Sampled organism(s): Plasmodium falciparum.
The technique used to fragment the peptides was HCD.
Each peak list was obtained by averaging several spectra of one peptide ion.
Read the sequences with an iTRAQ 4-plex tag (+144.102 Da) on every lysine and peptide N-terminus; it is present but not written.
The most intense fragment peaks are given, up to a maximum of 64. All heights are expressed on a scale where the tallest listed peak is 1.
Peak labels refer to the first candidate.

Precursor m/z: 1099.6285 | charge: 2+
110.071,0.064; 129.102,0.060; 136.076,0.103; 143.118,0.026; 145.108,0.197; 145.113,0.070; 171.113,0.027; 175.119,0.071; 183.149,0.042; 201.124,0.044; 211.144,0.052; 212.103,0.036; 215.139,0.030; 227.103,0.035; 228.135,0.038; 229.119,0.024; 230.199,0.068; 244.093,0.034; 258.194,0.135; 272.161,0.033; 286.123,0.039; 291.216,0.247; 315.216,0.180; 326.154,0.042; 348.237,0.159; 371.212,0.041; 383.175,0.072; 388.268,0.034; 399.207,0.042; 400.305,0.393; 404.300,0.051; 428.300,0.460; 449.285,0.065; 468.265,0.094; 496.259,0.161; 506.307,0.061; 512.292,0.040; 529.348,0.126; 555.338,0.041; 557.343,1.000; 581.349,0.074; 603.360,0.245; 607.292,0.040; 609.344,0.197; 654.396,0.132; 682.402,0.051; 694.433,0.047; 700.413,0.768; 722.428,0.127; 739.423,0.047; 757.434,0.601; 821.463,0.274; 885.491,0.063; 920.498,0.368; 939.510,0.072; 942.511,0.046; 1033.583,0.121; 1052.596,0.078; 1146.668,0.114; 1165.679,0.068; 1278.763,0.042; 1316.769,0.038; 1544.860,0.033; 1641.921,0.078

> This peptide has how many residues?
Its length is 19 residues.

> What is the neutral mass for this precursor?
Mass (neutral) 2197.242 Da, computed as (m/z − 1.00728) × 2.

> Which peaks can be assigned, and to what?
291.216 [y1]; 348.237 [y2]; 449.285 [y3]; 506.307 [y4]; 603.360 [y5]; 700.413 [y6]; 757.434 [y7]; 920.498 [y8]; 1033.583 [y9]; 1146.668 [y10]; 1316.769 [y12]; 1544.860 [y14]; 1641.921 [y15]; 821.463 [y15 2+]; 258.194 [b1]; 315.216 [b2]; 428.300 [b3]; 557.343 [b4]; 654.396 [b5]; 939.510 [b8]; 1052.596 [b9]; 1165.679 [b10]; 1278.763 [b11]; 682.402 [y6-H2O]; 739.423 [y7-H2O]; 230.199 [a1]; 400.305 [a3]; 529.348 [a4]; 143.118 [internal GI-CO]; 171.113 [internal GI]; 227.103 [internal EP]; 286.123 [internal PMG]; 326.154 [internal PPM]; 383.175 [internal PPMG]; 399.207 [internal PMGI]; 496.259 [internal PPMGI]; 512.292 [internal PMGIL]; 609.344 [internal PPMGIL]; 136.076 [Imm-Y]; 145.108 [tag ion]

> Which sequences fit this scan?
IGIEPPMGILIYGPPGTGK, probability 99%